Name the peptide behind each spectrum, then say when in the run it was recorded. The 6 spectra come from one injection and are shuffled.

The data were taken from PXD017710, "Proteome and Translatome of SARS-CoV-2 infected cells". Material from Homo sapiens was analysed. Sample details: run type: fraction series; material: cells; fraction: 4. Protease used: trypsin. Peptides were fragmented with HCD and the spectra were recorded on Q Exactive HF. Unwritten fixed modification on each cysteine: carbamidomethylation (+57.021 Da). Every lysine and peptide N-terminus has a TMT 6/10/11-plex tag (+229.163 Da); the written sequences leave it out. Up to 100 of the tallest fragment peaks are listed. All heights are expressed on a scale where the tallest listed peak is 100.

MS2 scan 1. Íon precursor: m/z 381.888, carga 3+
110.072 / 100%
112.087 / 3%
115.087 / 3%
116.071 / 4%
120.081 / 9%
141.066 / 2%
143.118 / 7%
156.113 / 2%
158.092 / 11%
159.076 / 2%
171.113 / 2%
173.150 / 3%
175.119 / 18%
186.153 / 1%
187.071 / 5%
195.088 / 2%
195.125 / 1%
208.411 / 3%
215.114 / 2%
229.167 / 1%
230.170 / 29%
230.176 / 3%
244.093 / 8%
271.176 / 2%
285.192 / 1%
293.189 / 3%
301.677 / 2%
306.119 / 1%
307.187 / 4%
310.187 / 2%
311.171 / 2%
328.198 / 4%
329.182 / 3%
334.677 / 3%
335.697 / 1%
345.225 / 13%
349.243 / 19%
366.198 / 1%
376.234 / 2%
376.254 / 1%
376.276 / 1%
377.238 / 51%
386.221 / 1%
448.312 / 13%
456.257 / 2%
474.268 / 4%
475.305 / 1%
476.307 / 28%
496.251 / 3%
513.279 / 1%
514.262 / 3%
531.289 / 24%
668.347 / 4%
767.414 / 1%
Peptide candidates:
1. FVHGEGLR	confident, 99%
Peak annotations:
110.072  H immonium
112.087  R-NH3 immonium
120.081  F immonium
143.118  GL-CO internal
158.092  y1-NH3
159.076  GE-CO internal
171.113  GL internal
175.119  y1
187.071  GE internal
195.088  HG internal
230.170  tag ion
244.093  GEG internal
271.176  y2-NH3
307.187  b3^2+
328.198  y3-NH3
334.677  y6^2+
335.697  b4^2+
345.225  y3
349.243  a1
377.238  b1
448.312  a2
456.257  y4-H2O
474.268  y4
476.307  b2
513.279  y5-H2O
514.262  y5-NH3
531.289  y5
668.347  y6
767.414  y7
Eluted at 25.1 min

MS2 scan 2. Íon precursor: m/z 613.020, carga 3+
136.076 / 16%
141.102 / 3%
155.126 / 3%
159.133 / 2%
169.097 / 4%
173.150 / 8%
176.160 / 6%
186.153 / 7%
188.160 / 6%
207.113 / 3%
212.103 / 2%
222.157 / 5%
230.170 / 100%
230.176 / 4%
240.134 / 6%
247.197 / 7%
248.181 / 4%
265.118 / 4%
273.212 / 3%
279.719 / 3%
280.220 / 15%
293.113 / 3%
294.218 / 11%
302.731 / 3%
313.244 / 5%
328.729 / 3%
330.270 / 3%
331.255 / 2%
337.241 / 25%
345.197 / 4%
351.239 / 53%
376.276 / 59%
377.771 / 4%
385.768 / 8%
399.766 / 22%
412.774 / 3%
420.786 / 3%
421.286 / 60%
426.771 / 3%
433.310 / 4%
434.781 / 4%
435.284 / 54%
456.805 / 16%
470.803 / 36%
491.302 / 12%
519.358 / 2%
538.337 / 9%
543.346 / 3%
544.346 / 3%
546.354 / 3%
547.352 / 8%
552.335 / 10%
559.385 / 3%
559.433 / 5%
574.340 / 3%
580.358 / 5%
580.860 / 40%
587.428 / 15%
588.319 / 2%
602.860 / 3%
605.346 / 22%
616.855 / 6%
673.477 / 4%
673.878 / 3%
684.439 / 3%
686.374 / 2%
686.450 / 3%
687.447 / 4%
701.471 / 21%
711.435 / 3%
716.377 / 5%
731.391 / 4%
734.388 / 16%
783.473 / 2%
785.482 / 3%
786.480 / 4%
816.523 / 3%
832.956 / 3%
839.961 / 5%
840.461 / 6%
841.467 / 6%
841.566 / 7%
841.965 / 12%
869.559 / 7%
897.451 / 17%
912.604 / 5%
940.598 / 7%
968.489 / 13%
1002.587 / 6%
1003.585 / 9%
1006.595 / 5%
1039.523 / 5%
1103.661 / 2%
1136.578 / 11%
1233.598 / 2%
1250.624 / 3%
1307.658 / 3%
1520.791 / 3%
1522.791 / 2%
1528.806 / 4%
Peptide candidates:
1. KNPAAYENDK	confident, 99%
Peak annotations:
136.076  Y immonium
141.102  PA-CO internal
169.097  PA internal
212.103  NP internal
230.170  tag ion
240.134  PAA internal
265.118  YE-CO internal
293.113  YE internal
294.218  b1^2+
351.239  b2^2+
376.276  y1
399.766  b3^2+
426.771  b4-NH3^2+
435.284  b4^2+
470.803  b5^2+
491.302  y2
552.335  b6^2+
559.433  a1
587.428  b1
588.319  y3-NH3
605.346  y3
616.855  b7^2+
673.477  a2
673.878  b8^2+
684.439  b2-NH3
701.471  b2
716.377  y4-H2O
731.391  b9^2+
734.388  y4
841.566  a4
869.559  b4
897.451  y5
912.604  a5
940.598  b5
968.489  y6
1039.523  y7
1103.661  b6
1136.578  y8
1233.598  y9-NH3
1250.624  y9
Eluted at 29.6 min

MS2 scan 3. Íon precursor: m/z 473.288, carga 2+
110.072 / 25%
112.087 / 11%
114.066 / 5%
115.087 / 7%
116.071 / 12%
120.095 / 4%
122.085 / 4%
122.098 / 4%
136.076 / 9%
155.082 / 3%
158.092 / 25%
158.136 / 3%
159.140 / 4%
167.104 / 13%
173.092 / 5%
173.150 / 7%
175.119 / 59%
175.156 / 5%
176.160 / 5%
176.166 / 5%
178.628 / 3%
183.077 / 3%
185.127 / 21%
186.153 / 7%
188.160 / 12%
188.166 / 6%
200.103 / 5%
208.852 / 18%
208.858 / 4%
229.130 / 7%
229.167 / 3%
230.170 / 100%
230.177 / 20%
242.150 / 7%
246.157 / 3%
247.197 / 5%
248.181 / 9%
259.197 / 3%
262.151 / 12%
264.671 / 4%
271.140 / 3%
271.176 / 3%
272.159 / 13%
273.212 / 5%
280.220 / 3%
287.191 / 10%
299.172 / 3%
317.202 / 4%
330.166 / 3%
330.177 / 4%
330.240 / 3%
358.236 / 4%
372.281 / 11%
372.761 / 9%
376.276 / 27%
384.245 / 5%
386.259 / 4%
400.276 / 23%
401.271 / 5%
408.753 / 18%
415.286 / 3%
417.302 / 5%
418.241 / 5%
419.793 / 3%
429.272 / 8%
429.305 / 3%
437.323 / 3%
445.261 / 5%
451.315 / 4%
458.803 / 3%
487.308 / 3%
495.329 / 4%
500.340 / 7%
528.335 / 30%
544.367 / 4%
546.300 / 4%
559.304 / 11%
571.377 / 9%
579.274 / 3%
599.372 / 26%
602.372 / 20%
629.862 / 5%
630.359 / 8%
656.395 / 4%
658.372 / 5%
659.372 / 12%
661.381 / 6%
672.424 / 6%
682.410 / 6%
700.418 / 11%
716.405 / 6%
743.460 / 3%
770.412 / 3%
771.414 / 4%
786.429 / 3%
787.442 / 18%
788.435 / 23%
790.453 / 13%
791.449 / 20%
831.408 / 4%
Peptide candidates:
1. GLQATAR	confident, 99%
Peak annotations:
112.087  R-NH3 immonium
158.092  y1-NH3
175.119  y1
229.130  y2-NH3
230.170  tag ion
246.157  y2
259.197  a1
287.191  b1
330.177  y3-NH3
372.281  a2
400.276  b2
418.241  y4
500.340  a3
528.335  b3
546.300  y5
571.377  a4
599.372  b4
672.424  a5
682.410  b5-H2O
700.418  b5
Eluted at 14.0 min

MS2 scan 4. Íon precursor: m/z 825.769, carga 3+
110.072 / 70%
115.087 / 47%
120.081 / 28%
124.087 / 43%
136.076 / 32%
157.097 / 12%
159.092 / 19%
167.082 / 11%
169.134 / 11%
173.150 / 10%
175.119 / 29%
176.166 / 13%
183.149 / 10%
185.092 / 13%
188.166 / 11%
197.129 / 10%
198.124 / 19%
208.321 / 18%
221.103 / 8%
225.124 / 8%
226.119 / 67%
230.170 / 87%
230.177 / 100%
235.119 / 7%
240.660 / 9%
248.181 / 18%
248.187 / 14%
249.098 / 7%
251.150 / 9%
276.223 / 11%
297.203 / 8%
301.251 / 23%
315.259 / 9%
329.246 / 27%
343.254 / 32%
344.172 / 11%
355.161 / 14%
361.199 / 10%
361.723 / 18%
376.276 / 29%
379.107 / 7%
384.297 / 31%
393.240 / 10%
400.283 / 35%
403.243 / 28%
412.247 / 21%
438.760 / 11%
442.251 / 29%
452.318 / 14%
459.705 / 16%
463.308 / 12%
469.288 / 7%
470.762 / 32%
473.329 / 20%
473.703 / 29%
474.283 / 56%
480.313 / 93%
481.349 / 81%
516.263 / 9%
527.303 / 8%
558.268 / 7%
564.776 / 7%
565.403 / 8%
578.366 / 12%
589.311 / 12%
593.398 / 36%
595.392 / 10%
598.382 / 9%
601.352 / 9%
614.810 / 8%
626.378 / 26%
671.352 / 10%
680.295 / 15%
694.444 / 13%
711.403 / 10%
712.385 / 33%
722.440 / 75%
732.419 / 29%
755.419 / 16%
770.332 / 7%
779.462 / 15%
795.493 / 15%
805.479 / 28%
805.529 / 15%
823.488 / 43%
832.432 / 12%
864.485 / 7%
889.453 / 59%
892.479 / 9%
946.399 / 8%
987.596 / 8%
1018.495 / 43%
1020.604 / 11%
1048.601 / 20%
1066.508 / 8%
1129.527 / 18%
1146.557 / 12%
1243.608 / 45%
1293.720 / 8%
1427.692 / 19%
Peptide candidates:
1. LHLETPQPSPQEGGSVDIWR	confident, 99%
Peak annotations:
110.072  H immonium
159.092  W immonium
175.119  y1
230.170  tag ion
240.660  b2^2+
297.203  b3^2+
315.259  a1
343.254  b1
344.172  y2-NH3
355.161  PQE internal
361.199  y2
361.723  b4^2+
403.243  b5-H2O^2+
412.247  b5^2+
452.318  a2
474.283  y3
480.313  b2
564.776  y10-H2O^2+
565.403  a3
589.311  y4
593.398  b3
671.352  y5-NH3
694.444  a4
722.440  b4
795.493  a5
805.479  b5-H2O
823.488  b5
832.432  y7
889.453  y8
1018.495  y9
1020.604  a7
1048.601  b7
1129.527  y10-NH3
1146.557  y10
1243.608  y11
1427.692  y13
Eluted at 88.6 min

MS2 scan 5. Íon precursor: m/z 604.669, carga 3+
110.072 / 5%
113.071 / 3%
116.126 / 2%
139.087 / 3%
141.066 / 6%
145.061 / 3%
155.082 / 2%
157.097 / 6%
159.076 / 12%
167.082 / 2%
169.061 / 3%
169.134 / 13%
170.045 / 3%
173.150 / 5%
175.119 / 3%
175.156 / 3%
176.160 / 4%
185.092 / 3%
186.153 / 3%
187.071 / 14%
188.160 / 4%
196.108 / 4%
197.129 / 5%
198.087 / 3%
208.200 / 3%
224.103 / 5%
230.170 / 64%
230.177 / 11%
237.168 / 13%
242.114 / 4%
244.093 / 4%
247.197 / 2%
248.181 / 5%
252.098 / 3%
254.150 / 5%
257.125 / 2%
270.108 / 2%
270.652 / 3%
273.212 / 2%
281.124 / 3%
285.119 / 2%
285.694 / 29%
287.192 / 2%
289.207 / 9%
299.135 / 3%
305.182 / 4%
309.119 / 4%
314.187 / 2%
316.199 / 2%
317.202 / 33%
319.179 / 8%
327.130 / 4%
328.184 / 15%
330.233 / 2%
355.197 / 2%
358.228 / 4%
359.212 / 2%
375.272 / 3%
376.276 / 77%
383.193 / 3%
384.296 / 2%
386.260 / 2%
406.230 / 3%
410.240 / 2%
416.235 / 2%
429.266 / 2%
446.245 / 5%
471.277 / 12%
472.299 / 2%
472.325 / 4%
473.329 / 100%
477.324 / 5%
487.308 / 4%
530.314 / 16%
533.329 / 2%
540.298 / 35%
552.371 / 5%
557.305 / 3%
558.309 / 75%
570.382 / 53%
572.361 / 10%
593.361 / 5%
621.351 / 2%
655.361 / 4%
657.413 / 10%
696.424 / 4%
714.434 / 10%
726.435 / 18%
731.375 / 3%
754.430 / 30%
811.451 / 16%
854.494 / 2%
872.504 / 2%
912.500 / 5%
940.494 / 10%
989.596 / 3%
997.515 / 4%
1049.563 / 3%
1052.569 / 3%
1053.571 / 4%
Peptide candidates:
1. SPGSPVGEGTGSPPK	confident, 99%
Peak annotations:
141.066  GT-H2O internal
145.061  GS internal
155.082  PG internal
157.097  VG internal
159.076  GT internal
167.082  SP-H2O internal
169.061  GE-H2O internal
169.134  PV-CO internal
185.092  SP internal
187.071  GE internal
197.129  PV internal
224.103  PGS-H2O internal
230.170  tag ion
237.168  y2^2+
242.114  PGS internal
244.093  GEG internal
254.150  PVG internal
285.694  y3^2+
289.207  a1
317.202  b1
376.276  y1
383.193  PVGE internal
386.260  a2
471.277  b3
473.329  y2
530.314  a4
540.298  b4-H2O
552.371  y3-H2O
558.309  b4
570.382  y3
655.361  b5
657.413  y4
696.424  y5-H2O
714.434  y5
726.435  a6
754.430  b6
811.451  b7
854.494  y7-H2O
872.504  y7
912.500  a8
940.494  b8
997.515  b9
Eluted at 35.3 min

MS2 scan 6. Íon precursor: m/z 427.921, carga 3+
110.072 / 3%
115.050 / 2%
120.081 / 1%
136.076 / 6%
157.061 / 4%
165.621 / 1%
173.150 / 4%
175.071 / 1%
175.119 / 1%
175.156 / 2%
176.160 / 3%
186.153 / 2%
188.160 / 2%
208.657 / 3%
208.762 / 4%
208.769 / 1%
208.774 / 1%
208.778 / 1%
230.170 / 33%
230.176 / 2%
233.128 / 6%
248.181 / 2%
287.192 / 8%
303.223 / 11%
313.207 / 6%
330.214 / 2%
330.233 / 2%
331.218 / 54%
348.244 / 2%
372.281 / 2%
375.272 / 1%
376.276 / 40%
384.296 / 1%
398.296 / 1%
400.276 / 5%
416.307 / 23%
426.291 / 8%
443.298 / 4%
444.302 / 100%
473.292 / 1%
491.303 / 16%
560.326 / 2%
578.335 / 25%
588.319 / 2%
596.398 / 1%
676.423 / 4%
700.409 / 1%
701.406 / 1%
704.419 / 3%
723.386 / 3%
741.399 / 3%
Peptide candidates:
1. TIPYSDK	confident, 99%
Peak annotations:
136.076  Y immonium
230.170  tag ion
303.223  a1
331.218  b1
376.276  y1
416.307  a2
426.291  b2-H2O
444.302  b2
473.292  y2-H2O
491.303  y2
560.326  y3-H2O
578.335  y3
676.423  a4
704.419  b4
723.386  y4-H2O
741.399  y4
Eluted at 46.1 min